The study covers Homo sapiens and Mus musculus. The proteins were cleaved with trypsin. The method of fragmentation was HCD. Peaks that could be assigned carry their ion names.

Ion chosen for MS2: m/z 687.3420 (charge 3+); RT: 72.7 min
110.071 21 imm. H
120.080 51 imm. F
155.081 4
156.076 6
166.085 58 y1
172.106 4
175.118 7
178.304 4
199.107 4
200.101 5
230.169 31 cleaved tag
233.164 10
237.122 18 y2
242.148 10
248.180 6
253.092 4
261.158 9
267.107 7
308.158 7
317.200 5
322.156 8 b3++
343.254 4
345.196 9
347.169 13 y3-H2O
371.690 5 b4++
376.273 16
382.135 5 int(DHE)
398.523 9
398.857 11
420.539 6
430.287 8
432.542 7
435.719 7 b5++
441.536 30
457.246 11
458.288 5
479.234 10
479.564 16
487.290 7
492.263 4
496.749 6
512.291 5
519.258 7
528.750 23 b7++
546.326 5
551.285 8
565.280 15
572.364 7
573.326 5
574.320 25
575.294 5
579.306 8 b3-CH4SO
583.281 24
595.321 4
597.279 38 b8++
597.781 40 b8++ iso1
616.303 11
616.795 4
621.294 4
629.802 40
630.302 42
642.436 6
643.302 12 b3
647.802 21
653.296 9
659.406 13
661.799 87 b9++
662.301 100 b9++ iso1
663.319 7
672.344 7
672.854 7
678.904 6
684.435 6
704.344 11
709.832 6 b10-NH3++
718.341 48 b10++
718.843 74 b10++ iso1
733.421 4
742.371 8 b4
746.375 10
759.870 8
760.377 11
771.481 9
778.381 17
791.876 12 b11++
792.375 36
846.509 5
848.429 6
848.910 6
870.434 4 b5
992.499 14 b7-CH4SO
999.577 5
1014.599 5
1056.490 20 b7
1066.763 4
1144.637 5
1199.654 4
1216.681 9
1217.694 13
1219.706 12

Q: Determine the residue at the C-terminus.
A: The residue is phenylalanine (F).

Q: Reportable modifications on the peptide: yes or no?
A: Yes - a TMT 6/10/11-plex tag on the N-terminus and oxidation on M1.

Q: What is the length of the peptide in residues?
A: 15 amino acid residues.

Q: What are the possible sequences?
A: (+229.16)-M(+15.99)EHVQADHELFLQAF [near certain, 98%]

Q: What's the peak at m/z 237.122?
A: The peak at m/z 237.122 is y2: the last 2 residues (AF), charge 1+.

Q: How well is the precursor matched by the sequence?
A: Theoretical m/z 687.3418; mass error +0.3 ppm.

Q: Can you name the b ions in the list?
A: b3, b4, b5, b7, b8, b9, b10 and b11.

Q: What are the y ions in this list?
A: y1 and y2.